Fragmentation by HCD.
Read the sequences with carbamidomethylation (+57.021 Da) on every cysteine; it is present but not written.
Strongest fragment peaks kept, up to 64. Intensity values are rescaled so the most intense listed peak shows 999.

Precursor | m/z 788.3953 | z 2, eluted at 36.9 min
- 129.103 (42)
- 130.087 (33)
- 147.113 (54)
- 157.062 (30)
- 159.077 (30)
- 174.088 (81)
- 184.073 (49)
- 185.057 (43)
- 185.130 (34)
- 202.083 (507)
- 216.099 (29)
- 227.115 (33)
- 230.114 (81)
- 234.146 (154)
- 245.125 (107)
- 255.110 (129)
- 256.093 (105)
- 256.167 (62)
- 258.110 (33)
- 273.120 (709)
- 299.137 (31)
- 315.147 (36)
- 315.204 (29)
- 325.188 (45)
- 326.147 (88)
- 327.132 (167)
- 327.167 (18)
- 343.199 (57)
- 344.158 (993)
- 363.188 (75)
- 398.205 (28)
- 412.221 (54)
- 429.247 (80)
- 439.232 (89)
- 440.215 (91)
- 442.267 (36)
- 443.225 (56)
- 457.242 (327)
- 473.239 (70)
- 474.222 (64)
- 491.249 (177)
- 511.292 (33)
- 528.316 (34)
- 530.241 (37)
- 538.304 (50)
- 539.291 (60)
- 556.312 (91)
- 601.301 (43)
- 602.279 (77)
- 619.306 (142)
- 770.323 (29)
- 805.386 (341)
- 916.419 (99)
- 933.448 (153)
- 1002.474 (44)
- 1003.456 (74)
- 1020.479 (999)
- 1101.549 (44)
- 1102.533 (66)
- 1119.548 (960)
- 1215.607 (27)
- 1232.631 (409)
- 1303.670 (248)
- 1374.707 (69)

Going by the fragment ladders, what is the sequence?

Converting the precursor at m/z 788.3953 (2+) to neutral mass gives 1574.776 Da.

y-ion series, C-terminus onward, starting at 19.018 (water plus a proton):
y1 147.113: +128.095 = K
y2 234.146: +87.033 = S
y3 363.188: +129.042 = E
y4 491.249: +128.061 = Q
y5 619.306: +128.057 = Q
y6 805.386: +186.080 = W
y7 933.448: +128.062 = Q
y8 1020.479: +87.031 = S
y9 1119.548: +99.069 = V
y10 1232.631: +113.083 = L/I
y11 1303.670: +71.039 = A
y12 1374.707: +71.037 = A
Mass difference, last y ion to MH+: 201.08 = tentatively N + S, order unknown

b series, N-terminal residue first, counted from a proton (1.007):
b2 202.083: +201.076 = tentatively N + S, order unknown
b3 273.120: +71.037 = A
b4 344.158: +71.038 = A
b5 457.242: +113.084 = L/I
b6 556.312: +99.070 = V

Together the steps give (201.076 Da)AALVSQWQQESK, with each open stretch written as its mass. Read L as L or I.

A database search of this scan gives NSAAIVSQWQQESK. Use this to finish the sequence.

- NS: calculated 201.075, observed 201.076
The whole peptide comes to 1574.769 Da, against 1574.776 measured.

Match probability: 0.99
Peak identities: y1-H2O+ (129.103); y1-NH3+ (130.087); y1+ (147.113); internal SA (159.077); a2+ (174.088); b2-H2O+ (184.073); b2-NH3+ (185.057); internal AI (185.130); b2+ (202.083); internal SQ (216.099); internal SAA (230.114); y2+ (234.146); a3+ (245.125); b3-H2O+ (255.110); b3-NH3+ (256.093); internal AAI (256.167); internal QE (258.110); b3+ (273.120); internal QW (315.147); b4-H2O+ (326.147); b4-NH3+ (327.132); internal SAAI (343.199); b4+ (344.158); y3+ (363.188); a5+ (429.247); b5-H2O+ (439.232); b5-NH3+ (440.215); b5+ (457.242); y4-H2O+ (473.239); y4-NH3+ (474.222); y4+ (491.249); a6+ (528.316); internal SQWQ (530.241); b6-H2O+ (538.304); b6+ (556.312); y5-H2O+ (601.301); y5-NH3+ (602.279); y5+ (619.306); y6+ (805.386); y7-NH3+ (916.419); y7+ (933.448); y8-H2O+ (1002.474); y8-NH3+ (1003.456); y8+ (1020.479); y9+ (1119.548); y10-NH3+ (1215.607); y10+ (1232.631); y11+ (1303.670); y12+ (1374.707)